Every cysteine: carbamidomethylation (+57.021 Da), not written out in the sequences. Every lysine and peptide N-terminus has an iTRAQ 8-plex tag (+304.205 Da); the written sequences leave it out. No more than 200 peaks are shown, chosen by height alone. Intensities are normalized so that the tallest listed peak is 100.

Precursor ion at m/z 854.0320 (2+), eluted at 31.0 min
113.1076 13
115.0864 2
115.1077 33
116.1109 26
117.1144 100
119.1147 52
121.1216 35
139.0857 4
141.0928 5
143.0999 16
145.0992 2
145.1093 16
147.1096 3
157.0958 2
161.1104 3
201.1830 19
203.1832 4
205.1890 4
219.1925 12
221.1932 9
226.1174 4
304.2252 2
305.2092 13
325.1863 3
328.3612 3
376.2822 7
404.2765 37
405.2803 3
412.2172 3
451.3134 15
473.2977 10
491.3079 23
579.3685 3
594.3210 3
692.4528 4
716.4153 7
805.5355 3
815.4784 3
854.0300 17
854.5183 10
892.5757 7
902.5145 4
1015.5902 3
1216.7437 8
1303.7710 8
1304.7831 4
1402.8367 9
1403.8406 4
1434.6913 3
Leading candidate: VSPQVSLLQK
Match confidence: confident, 99%
Formula: C63[13C]14H135N19[15N]2O21
Error: -3.4 ppm
Share of listed intensity explained: 75%
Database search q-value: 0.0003
Measured neutral mass: 1706.049 Da
Residues whose order the peaks leave open: P3-Q4
Matched peaks:
451.3134	y1
579.3685	y2
692.4528	y3
805.5355	y4
1216.7437	y8
1303.7710	y9
404.2765	b1
491.3079	b2
716.4153	b4
815.4784	b5
902.5145	b6
1015.5902	b7
473.2977	b2-H2O
376.2822	a1
854.0300	parent(2+)
226.1174	internal PQ
412.2172	internal SPQV
305.2092	intact tag
113.1076	reporter
115.1077	reporter
116.1109	reporter
117.1144	reporter
119.1147	reporter
121.1216	reporter
405.2803	b1 M+1
1304.7831	y9 M+1

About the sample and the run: Proteins were proteolysed with trypsin. The instrument was Q Exactive.